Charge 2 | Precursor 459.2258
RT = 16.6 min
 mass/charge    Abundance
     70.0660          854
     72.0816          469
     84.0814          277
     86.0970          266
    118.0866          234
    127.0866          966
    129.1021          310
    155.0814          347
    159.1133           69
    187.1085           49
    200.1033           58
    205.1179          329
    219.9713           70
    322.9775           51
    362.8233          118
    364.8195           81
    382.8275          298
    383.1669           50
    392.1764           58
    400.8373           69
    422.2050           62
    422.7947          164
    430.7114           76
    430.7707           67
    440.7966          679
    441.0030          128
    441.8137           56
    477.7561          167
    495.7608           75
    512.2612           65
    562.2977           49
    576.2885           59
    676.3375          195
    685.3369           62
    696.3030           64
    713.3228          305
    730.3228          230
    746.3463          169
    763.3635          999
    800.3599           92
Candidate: GPSNRSNSV (prob. 99%)
Modifications: none
Precursor error: +0.9 ppm
From protein: GTPase-activating protein and VPS9 domain-containing protein 1 (GAPVD1, Q14C86)
Protein positions: 578-586
Species: Homo sapiens
Measured neutral mass: 916.437 Da
Ion assignments:
118.0866 → y1
205.1179 → y2
562.2977 → y5
676.3375 → y6
763.3635 → y7
430.7114 → y8²⁺
155.0814 → b2
512.2612 → b5
713.3228 → b7
800.3599 → b8
187.1085 → y2-H2O
746.3463 → y7-NH3
422.2050 → y8-NH3²⁺
696.3030 → b7-NH3
392.1764 → b8-NH3²⁺
127.0866 → a2
685.3369 → a7
70.0660 → immonium P
72.0816 → immonium V

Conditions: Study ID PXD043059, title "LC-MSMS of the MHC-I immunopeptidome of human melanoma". Source organism: Homo sapiens. Recorded for this sample: extract: MHC class I immunoprecipitated peptides. No protease was added before measurement. The experiment used orbitrap as its mass spectrometer.